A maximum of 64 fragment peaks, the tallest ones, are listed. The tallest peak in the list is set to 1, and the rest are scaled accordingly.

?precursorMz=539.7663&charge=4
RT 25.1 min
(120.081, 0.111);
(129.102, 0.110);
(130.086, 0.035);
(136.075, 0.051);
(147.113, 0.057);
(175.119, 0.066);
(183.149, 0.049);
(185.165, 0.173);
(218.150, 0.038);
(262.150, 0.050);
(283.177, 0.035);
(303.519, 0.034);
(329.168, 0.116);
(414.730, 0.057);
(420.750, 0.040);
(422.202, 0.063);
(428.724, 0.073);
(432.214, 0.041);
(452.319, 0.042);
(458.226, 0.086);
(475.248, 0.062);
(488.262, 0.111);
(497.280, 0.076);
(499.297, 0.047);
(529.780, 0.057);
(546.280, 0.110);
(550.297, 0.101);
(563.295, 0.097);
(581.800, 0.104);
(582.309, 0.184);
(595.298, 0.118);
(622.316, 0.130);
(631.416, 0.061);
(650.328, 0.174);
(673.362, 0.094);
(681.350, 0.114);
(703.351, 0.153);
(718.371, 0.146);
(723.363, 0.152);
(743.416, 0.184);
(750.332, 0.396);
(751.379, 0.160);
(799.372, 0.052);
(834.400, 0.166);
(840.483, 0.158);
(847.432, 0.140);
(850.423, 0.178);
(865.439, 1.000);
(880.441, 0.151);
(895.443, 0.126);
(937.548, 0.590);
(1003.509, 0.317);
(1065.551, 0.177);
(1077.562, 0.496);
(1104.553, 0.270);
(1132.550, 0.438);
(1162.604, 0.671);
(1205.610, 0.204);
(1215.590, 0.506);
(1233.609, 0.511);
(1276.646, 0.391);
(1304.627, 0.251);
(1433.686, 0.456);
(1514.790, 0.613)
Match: RDYPRPAFETAETFQEAK
Certainty: 99%
Elemental formula: C96H142N26O31 | Calculated monoisotopic mass: 2155.0334 Da | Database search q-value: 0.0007 | Observed mass: 2155.036 Da | Specificity: one end was not made by the enzyme | Residues whose order the peaks leave open: R1-A7, Q15-E16
Fragment assignments: b10 at 1233.609, b10-18 at 1215.590, b12 at 1433.686, b9 at 1132.550, a11 at 1276.646, b8 at 1003.509, a9 at 1104.553, b11 at 1304.627, a10 at 1205.610, y7-18 at 834.400, y6 at 723.363, y5 at 622.316, Imm-F at 120.081, y1-18 at 129.102, y4-17 at 458.226, b7^2+ at 428.724, y4 at 475.248, y1 at 147.113, Imm-Y at 136.075, y2 at 218.150, y1-17 at 130.086

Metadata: Derived from Chlamydomonas reinhardtii. The sample: material: cells, membrane-enriched pellet; treatment: control (UV-B blocked); time: 16 h; medium: High Salt Medium. Proteins were cut into peptides with trypsin. These spectra were measured on Q Exactive HF.